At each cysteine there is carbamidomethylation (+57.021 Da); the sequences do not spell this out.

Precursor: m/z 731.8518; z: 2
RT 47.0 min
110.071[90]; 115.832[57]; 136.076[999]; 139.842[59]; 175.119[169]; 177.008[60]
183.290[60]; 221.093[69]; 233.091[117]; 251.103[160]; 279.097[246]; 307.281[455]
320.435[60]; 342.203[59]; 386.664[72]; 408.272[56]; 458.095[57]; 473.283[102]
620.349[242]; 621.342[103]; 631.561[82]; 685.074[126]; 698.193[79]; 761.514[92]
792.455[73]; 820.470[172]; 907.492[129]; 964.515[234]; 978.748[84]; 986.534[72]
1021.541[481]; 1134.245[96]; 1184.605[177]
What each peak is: Y immonium = 136.076, y10 = 1021.541, b2 = 279.097, y5 = 620.349, y9 = 964.515, y11 = 1184.605, y7 = 820.470, y1 = 175.119, a2 = 251.103, y8 = 907.492, y4 = 473.283, YG internal = 221.093
Interpretation: YDYGGSSIFAQVR
Confidence in the match: confident, 99%
Theoretical neutral mass: 1461.6888 Da
Mass error: +0.1 ppm
Bond coverage: 8 of 12
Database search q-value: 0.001
Taxon: Ixodes ricinus
Neutral mass: 1461.689 Da

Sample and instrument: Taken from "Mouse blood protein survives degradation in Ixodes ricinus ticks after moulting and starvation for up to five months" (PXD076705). The sample under study is from Ixodes ricinus. Sample conditions: material: whole tick protein extract (pooled ticks). Cleaved with trypsin. Spectra were recorded on Q Exactive HF using HCD fragmentation.